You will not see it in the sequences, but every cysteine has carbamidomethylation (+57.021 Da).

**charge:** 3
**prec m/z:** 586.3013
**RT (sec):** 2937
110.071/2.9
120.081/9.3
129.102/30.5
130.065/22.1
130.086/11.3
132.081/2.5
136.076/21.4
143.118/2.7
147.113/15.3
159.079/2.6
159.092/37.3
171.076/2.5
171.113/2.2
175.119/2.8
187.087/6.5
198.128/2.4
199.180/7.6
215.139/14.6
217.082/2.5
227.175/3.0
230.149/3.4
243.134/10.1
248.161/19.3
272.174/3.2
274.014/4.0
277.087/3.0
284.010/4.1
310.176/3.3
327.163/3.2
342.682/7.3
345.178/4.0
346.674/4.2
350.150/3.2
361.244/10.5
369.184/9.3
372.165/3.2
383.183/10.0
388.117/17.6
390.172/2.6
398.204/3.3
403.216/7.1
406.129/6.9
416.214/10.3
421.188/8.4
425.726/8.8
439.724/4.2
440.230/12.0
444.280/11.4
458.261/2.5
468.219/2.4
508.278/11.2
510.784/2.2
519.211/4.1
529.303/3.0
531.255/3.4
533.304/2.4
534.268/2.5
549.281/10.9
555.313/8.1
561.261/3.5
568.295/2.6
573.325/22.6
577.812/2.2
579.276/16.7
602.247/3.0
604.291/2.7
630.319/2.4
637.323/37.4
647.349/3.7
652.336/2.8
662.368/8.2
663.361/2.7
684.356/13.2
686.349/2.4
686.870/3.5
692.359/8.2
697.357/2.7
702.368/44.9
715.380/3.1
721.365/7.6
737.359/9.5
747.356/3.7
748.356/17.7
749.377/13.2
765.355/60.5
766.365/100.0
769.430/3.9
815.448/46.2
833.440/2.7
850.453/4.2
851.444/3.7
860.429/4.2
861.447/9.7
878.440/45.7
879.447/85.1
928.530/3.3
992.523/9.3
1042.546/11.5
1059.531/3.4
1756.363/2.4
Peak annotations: 147.113 [y1]; 248.161 [y2]; 361.244 [y3]; 508.278 [y4]; 637.323 [y5]; 766.365 [y6]; 879.447 [y7]; 440.230 [y7^2]; 992.523 [y8]; 217.082 [b2]; 345.178 [b3]; 416.214 [b4]; 579.276 [b5]; 765.355 [b6]; 383.183 [b6^2]; 878.440 [b7]; 439.724 [b7^2]; 129.102 [y1-H2O]; 130.086 [y1-NH3]; 230.149 [y2-H2O]; 444.280 [y4-CH4SO]; 573.325 [y5-CH4SO]; 702.368 [y6-CH4SO]; 748.356 [y6-H2O]; 815.448 [y7-CH4SO]; 861.447 [y7-H2O]; 928.530 [y8-CH4SO]; 327.163 [b3-H2O]; 398.204 [b4-H2O]; 561.261 [b5-H2O]; 747.356 [b6-H2O]; 860.429 [b7-H2O]; 737.359 [a6]; 199.180 [LL-CO internal]; 215.139 [LT internal]; 227.175 [LL internal]; 243.134 [LE internal]; 277.087 [EM[Oxidation] internal]; 350.150 [YW internal]; 388.117 [EEM[Oxidation]-H2O internal]; 390.172 [EM[Oxidation]L internal]; 406.129 [EEM[Oxidation] internal]; 421.188 [AYW internal]; 519.211 [LEEM[Oxidation] internal]; 534.268 [AYWL internal]; 549.281 [KAYW internal]; 136.076 [Imm-Y]; 159.092 [Imm-W]
Assignment: TDKAYWLLEEM[Oxidation]LTK (prob. 0.99)
Mods: oxidation on M11
Monoisotopic mass: 1755.8753 Da
Source protein: BAG family molecular chaperone regulator 4 (BAG4, O95429)
Location: 405-418
Protein's organism: Homo sapiens

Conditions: The sample comes from Homo sapiens. The proteins were cleaved with trypsin. Fragmentation = HCD.